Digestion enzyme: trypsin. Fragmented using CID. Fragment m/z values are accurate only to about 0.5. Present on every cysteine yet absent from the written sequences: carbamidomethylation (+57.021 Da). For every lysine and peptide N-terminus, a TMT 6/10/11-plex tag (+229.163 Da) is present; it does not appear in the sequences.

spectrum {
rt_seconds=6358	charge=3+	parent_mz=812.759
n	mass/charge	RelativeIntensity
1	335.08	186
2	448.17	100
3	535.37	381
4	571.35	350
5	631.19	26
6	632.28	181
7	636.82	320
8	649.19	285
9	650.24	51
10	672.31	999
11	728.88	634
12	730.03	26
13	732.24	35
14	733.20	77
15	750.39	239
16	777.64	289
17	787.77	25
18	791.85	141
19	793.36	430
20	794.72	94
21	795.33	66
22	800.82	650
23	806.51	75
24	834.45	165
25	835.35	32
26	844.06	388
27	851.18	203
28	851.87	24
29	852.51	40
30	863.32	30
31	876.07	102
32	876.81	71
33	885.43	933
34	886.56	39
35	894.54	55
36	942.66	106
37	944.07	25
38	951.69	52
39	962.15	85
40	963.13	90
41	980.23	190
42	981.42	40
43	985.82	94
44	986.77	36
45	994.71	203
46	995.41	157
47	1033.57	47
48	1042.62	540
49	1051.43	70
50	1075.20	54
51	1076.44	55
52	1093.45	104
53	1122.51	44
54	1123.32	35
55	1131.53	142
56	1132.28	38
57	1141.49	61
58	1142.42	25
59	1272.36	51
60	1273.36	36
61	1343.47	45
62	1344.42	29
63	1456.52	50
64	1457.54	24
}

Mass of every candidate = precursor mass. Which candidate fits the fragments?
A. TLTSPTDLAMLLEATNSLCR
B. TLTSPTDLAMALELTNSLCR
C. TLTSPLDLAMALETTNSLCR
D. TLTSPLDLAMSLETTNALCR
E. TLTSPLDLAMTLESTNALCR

C, TLTSPLDLAMALETTNSLCR. Tally of matched b and y ions: 6 for A, 7 for B, 13 for C, 6 for D and 5 for E.

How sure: confident
Explained peaks:
- 672.31: b11 2+
- 885.43: b15-H2O 2+
- 728.88: b12 2+
- 1042.62: b18-H2O 2+ or a8
- 793.36: b13 2+
- 844.06: b14 2+
- 535.37: y4
- 571.35: b9 2+
- 636.82: b10 2+
- 649.19: y5
- 750.39: y6
- 994.71: b17 2+
- 851.18: y7
- 980.23: y8
- 335.08: y2
- 632.28: b4
- 1131.53: b19 2+
- 942.66: b16-H2O 2+
- 1093.45: y9
- 448.17: y3
- 985.82: b17-H2O 2+
- 733.20: y6-NH3
- 1051.43: b18 2+
- 1141.49: b9
- 1076.44: y9-NH3
- 951.69: b16 2+
- 650.24: y5 isotope
- 1343.47: b11
- 1122.51: b19-H2O 2+
- 981.42: y8 isotope
- 732.24: y6-H2O
- 1344.42: b11 isotope
- 631.19: y5-H2O
- 1142.42: b9 isotope